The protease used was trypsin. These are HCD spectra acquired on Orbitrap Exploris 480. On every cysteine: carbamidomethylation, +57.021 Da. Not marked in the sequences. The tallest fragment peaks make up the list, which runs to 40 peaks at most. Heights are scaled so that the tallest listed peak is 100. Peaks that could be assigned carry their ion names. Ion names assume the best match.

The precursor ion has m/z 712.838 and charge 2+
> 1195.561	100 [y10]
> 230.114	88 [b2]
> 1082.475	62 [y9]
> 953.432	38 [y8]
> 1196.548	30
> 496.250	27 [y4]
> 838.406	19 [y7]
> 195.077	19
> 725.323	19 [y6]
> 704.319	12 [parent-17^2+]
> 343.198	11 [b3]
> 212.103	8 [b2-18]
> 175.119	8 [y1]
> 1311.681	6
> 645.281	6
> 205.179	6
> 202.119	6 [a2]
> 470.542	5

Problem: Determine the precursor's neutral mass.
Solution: First m/z − 1.00728, then × 2: 1423.661 Da.

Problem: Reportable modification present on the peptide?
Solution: The answer is no.

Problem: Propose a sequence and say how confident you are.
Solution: TQIEDLNDGTYR - near certain

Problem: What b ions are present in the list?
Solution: b2 and b3.